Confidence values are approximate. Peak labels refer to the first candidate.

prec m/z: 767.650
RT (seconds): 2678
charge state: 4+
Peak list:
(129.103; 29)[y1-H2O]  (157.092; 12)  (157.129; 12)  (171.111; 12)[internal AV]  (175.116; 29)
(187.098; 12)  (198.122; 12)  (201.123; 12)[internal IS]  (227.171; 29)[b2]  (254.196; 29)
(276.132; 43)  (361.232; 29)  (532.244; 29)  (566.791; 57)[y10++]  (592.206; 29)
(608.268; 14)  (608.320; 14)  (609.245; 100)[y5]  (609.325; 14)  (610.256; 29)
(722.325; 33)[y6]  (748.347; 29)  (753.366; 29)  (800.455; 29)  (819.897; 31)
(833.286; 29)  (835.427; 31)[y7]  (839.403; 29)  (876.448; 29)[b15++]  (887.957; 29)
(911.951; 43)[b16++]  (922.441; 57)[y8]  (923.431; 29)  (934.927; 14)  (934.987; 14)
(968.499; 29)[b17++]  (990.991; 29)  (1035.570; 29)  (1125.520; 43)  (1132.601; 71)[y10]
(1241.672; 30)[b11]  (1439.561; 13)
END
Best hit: IITEAVDIEKEFFTDALPISLLGMNC[Carbamidomethyl]K
P(correct): 90%
Alternative assignments: n/a
Mods: carbamidomethylation on C26
Share of listed intensity explained: 45%
Bond coverage: 9 of 26
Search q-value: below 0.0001
Neutral mass: 3066.571 Da

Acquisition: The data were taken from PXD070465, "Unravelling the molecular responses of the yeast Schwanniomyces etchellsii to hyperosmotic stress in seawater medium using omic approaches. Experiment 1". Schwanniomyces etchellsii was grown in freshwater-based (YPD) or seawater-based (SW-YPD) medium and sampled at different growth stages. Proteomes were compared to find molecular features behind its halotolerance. Proteins were subjected to digestion with trypsin. Source instrument: TripleTOF 6600+.